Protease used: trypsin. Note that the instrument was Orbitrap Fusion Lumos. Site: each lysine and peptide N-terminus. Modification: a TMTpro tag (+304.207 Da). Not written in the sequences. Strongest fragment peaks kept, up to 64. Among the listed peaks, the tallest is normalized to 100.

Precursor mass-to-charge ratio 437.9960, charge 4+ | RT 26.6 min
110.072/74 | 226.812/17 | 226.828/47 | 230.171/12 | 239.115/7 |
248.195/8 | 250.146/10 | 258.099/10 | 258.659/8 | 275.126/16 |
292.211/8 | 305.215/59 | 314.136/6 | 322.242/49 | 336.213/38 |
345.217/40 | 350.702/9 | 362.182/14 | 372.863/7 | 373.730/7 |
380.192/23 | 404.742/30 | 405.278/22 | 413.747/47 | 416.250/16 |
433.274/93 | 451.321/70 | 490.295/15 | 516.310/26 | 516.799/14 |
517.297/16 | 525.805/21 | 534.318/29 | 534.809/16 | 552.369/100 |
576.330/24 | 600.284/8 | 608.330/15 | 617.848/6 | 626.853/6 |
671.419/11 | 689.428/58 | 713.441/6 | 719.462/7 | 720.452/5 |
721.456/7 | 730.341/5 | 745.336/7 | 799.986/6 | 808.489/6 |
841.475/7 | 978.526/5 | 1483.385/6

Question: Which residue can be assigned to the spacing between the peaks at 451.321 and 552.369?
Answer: gap=101.048; residue=threonine (T); residue mass=101.048

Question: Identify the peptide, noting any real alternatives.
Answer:
#1 QTM[Oxidation]EIHHTK [99%]

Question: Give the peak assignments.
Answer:
- 552.369: y2+
- 433.274: b1+
- 110.072: imm H
- 451.321: y1+
- 305.215: tag ion
- 689.428: y3+
- 413.747: y4++
- 345.217: y3++
- 336.213: y3-H2O++
- 404.742: y4-H2O++
- 534.318: b2+
- 516.310: b2-H2O+
- 576.330: y7-CH4SO++
- 380.192: internal EIH
- 405.278: a1+
- 525.805: y6-H2O++
- 534.809: y6++
- 517.297: b2-NH3+
- 275.126: internal HH
- 608.330: y7++
- 362.182: internal EIH-H2O
- 671.419: y3-H2O+
- 239.115: internal HT